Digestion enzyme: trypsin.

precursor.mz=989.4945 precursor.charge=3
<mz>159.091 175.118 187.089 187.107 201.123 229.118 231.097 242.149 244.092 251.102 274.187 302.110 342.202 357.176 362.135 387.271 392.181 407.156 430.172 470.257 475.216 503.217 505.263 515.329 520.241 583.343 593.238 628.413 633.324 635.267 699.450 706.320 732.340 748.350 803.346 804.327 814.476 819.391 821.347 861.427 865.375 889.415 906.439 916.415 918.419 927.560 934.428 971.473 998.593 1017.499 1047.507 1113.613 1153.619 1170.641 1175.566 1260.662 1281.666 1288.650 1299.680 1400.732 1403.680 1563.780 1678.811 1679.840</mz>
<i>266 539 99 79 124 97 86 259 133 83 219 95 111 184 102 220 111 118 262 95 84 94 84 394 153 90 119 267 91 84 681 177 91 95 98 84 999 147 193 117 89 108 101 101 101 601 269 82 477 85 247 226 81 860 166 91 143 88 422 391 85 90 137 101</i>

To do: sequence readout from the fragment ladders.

With a charge of 3+, the precursor at m/z 989.4945 amounts to 2965.462 Da as a neutral molecule.

y ions read from the C-terminal end; the starting point is water plus a proton (19.018):
y1 175.118: +156.100 = R
y2 274.187: +99.069 = V
y3 387.271: +113.084 = L/I
y4 515.329: +128.058 = Q
y5 628.413: +113.084 = L/I
y6 699.450: +71.037 = A
y7 814.476: +115.026 = D
y8 927.560: +113.084 = L/I
y9 998.593: +71.033 = A
y10 1113.613: +115.020 = D
y11 1170.641: +57.028 = G
y12 1299.680: +129.039 = E
y13 1400.732: +101.052 = T
y14 1563.780: +163.048 = Y
y15 1678.811: +115.031 = D
Mass difference, last y ion to MH+: 1287.66 = a gap of unknown composition

We read the b series from the N-terminus, starting from a proton (1.007):
b2 302.110: +301.103 = a gap consistent with D + W
b3 430.172: +128.062 = Q
b4 593.238: +163.066 = Y
b5 706.320: +113.082 = L/I
b6 821.347: +115.027 = D
b7 934.428: +113.081 = L/I
b8 1047.507: +113.079 = L/I
b9 1175.566: +128.059 = Q
b10 1288.650: +113.084 = L/I
b11 1403.680: +115.030 = D

The steps fix <301.103>QYLDLLQLDYTEGDALDALQLVR, where a mass stands for residues that they leave open. L is written for L/I.

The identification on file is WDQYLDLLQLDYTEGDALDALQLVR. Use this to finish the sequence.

301.103: WD, 301.106 by calculation
Peptide mass: 2965.471 Da (calculated).

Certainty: 99%
Peaks accounted for: 175.118 (y1), 274.187 (y2), 387.271 (y3), 515.329 (y4), 628.413 (y5), 699.450 (y6), 814.476 (y7), 927.560 (y8), 998.593 (y9), 1113.613 (y10), 1170.641 (y11), 1299.680 (y12), 1400.732 (y13), 1563.780 (y14), 1678.811 (y15), 302.110 (b2), 430.172 (b3), 593.238 (b4), 706.320 (b5), 821.347 (b6), 934.428 (b7), 1047.507 (b8), 1175.566 (b9), 1288.650 (b10), 1403.680 (b11), 1153.619 (y11-NH3), 1281.666 (y12-H2O), 1260.662 (y22-NH3^2), 803.346 (b6-H2O), 804.327 (b6-NH3), 916.415 (b7-H2O), 906.439 (a7), 201.123 (internal LD-CO), 229.118 (internal LD), 231.097 (internal TE), 242.149 (internal LQ), 244.092 (internal DQ), 342.202 (internal LDL), 357.176 (internal QLD), 392.181 (internal YLD), 407.156 (internal DQY), 470.257 (internal DLLQ), 505.263 (internal YLDL), 520.241 (internal DQYL), 159.091 (immonium W)